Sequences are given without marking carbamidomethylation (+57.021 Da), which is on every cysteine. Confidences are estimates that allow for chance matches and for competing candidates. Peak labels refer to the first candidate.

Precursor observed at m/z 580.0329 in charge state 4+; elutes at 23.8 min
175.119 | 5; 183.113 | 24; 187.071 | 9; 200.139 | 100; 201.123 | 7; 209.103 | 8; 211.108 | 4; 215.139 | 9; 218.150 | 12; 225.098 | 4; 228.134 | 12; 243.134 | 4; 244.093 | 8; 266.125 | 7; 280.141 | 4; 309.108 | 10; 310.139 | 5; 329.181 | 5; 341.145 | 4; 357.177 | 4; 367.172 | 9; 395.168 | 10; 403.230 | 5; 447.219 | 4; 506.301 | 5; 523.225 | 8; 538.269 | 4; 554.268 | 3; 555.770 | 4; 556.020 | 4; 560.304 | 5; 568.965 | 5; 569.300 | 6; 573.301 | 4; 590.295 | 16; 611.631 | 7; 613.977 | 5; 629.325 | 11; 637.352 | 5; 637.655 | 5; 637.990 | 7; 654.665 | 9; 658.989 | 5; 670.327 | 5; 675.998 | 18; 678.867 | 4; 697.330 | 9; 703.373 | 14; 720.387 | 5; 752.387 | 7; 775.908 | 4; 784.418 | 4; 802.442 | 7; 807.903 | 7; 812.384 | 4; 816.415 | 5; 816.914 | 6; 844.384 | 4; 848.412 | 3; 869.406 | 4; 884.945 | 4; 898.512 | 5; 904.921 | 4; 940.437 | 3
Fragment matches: 218.150 (y2), 403.230 (y4), 629.325 (y6), 898.512 (y8), 506.301 (y9++), 637.352 (y11++), 848.412 (y14++), 611.631 (y15+++), 658.989 (y17+++), 697.330 (y18+++), 228.134 (b2), 201.123 (y2-NH3), 816.415 (y14-CH4SO++), 211.108 (b2-NH3), 200.139 (a2), 280.141 (int. AAH), 341.145 (int. PEN), 395.168 (int. DAAH), 523.225 (int. M[+15.9949]DFL), 816.914 (y14-CH4SO++ M+1)
Candidate sequences:
* NIDAAHQM[+15.9949]M[+15.9949]DFLLRPENAAK	99%
Modifications: oxidation on M8 and oxidation on M9
Theoretical neutral mass: 2316.0991 Da
Precursor mass error: +1.5 ppm
Share of listed intensity explained: 44%
Bonds covered: 10 of 19
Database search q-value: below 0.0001
Protein match: Putrescine-binding periplasmic protein (potD, B6ELV1)
Position in protein: 266-285
Probable second peptide in the scan: AGDLVIDNSVR/2 at m/z 579.81, with 175.119 (y1), 244.093 (b3), 357.177 (b4), 703.373 (y6), 802.442 (y7)

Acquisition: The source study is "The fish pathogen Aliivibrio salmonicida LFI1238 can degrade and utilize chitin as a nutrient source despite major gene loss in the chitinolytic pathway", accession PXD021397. Sample from Aliivibrio salmonicida LFI1238. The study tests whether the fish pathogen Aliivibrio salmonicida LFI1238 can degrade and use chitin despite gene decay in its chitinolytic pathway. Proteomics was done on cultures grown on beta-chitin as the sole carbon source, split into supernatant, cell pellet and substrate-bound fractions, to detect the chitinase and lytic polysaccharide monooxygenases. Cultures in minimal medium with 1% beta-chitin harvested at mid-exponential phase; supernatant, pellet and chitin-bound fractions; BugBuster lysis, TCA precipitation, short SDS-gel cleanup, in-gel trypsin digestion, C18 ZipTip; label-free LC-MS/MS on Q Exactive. Conditions of this sample: strain: LFI1238; medium: minimal medium with 1% beta-chitin as sole carbon source; time: mid-exponential phase. Digestion was done with trypsin. MS/MS on Q Exactive, fragmentation by HCD.